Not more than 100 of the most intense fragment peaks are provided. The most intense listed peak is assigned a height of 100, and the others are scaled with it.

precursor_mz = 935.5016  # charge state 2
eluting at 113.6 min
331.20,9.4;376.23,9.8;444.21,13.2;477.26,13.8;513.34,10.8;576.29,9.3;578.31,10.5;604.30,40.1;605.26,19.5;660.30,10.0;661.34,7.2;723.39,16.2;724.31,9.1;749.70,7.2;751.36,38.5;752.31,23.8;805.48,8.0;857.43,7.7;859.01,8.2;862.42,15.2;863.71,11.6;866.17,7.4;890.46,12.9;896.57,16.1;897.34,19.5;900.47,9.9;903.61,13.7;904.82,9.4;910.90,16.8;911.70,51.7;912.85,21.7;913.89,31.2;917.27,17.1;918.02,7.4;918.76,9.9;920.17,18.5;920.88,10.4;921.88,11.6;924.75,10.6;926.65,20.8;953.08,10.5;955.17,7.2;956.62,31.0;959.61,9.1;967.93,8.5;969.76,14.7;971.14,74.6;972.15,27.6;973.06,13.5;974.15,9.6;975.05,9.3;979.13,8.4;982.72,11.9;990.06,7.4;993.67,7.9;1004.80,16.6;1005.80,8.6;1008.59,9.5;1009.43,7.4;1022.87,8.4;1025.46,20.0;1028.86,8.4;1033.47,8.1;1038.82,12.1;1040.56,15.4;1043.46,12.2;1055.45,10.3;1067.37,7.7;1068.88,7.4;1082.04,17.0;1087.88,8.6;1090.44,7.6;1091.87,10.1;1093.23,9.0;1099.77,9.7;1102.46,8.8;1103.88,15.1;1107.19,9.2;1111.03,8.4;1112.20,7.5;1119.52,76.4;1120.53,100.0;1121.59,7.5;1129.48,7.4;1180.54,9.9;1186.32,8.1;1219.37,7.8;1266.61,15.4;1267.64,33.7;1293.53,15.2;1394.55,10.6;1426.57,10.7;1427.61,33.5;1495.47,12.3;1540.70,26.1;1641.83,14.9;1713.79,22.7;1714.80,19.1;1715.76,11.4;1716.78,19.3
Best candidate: [TMT6plex]-TLC[Carbamidomethyl]FPC[Carbamidomethyl]GGGLTTK[TMT6plex]
How sure: confident
Modifications: a TMT 6/10/11-plex tag on the N-terminus, carbamidomethylation on C3, carbamidomethylation on C6 and a TMT 6/10/11-plex tag on K13 | Molecular formula: C76[13C]8H138N18[15N]2O23S2 | Precursor mass error: -0.4 ppm | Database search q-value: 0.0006 | Source protein: Signal peptide, CUB and EGF-like domain-containing protein 3 (SCUBE3, Q8IX30) | Location: 721-733 | Order not shown by the fragments: P5-C6, G8-L10
Explained peaks: 331.20 b1+, 376.23 y1+, 444.21 b2+, 477.26 y2+, 576.29 a3+, 578.31 y3+, 604.30 b3+, 605.26 b3+ isotope, 723.39 a4+, 751.36 b4+, 752.31 b4+ isotope, 805.48 y6+, 862.42 y7+, 926.65 prec-H2O++, 1008.59 b6+, 1009.43 b6+ isotope, 1119.52 y9+, 1266.61 y10+, 1426.57 y11+

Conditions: Sample source (organism): Homo sapiens. The peptides result from digestion with trypsin. The instrument was Orbitrap Fusion, and the fragmentation method was CID. Fragment tolerance: 0.5 m/z.